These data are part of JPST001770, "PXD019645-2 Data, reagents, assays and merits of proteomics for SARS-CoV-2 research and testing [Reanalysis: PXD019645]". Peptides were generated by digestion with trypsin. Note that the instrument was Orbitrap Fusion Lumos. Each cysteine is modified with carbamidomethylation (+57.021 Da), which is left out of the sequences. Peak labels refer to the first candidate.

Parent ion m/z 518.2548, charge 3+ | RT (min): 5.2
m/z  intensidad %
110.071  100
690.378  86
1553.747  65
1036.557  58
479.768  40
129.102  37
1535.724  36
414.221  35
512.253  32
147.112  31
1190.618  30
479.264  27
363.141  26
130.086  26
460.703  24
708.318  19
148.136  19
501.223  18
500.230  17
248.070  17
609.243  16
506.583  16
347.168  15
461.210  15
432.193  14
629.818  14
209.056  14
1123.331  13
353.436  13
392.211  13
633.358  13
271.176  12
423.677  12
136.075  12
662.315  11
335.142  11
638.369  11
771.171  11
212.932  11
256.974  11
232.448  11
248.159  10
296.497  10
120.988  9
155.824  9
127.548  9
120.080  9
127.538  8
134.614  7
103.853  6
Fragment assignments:
147.112  y1
248.159  y2
392.211  y4
633.358  y6
690.378  y7
414.221  y8(2+)
1190.618  y11
363.141  b3
432.193  b7(2+)
460.703  b8(2+)
129.102  y1-H2O
130.086  y1-NH3
209.056  b2-NH3
609.243  b5-H2O
708.318  b6-H2O
423.677  b7-NH3(2+)
335.142  a3
512.253  p-H2O(3+)
110.071  immonium H
136.075  immonium Y
Peptide candidates:
- [Gln->pyro-Glu]-QNHYTVHGLQSGTK (high)
Modified residues: cyclisation to pyroglutamate on the N-terminus
Formula: C67H101N21O22
Monoisotopic mass: 1551.7430 Da
Intensity explained: 52%
Backbone bonds with an ion: 7 of 13
Measured neutral mass: 1551.743 Da
Stretches of unproven order: Q1-H3, Y4-V6, L9-Q10, S11-G12